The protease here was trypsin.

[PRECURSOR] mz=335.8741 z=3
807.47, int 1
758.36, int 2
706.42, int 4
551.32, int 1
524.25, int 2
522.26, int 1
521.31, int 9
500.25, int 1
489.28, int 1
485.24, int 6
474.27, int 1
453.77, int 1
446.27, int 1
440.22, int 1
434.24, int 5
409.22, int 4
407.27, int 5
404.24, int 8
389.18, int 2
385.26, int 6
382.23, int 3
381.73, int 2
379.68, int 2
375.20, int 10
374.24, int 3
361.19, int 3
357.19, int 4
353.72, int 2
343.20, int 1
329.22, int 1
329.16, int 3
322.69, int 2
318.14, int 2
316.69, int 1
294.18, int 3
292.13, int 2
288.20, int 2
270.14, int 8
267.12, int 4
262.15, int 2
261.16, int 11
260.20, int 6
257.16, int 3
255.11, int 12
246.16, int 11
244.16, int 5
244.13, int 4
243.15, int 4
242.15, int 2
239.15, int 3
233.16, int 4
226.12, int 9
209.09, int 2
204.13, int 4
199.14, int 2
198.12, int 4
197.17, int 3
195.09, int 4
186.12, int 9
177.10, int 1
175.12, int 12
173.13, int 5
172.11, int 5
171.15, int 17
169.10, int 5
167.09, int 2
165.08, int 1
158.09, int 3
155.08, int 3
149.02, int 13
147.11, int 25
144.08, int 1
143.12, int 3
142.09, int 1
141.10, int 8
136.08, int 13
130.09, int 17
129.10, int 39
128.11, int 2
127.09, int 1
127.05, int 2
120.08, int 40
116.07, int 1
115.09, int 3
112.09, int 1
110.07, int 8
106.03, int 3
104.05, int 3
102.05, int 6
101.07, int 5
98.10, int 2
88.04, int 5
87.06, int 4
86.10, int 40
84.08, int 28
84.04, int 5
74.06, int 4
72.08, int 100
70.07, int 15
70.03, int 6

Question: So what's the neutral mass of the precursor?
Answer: Neutral mass = 3 × (m/z − 1.00728) = 1004.600 Da.

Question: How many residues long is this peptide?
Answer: 8 residues in total.

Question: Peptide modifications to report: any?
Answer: Yes (carbamidomethylation on K4).

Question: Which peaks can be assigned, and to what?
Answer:
y(1): 147.11
y(1)++: 74.06
y(2): 261.16
y(3): 374.24
y(4): 521.31
y(5): 706.42
y(5)++: 353.72
y(6): 807.47
y(6)++: 404.24
y(7)++: 453.77
b(2): 199.14
b(5)++: 316.69
y(1)-H2O: 129.10
y(1)-NH3: 130.09
y(2)-H2O: 243.15
y(2)-NH3: 244.13
a(2): 171.15
internal-FIN: 375.20
internal-TK[Carbamidomethyl]F: 434.24
internal-K[Carbamidomethyl]FI: 446.27
imm. V: 72.08
imm. K-NH3: 84.08
imm. L/I: 86.10
imm. N: 87.06
imm. F: 120.08

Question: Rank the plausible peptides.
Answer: VVTK[Carbamidomethyl]FINK
Confidence: probable, 90%

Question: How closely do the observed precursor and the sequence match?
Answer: Since the calculated m/z is 335.8746, the error works out to -1.4 ppm.

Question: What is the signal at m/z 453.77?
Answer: The signal at m/z 453.77 is annotated y(7)++: the last 7 residues (VTKFINK), charge 2+.

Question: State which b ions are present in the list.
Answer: b2 and b5.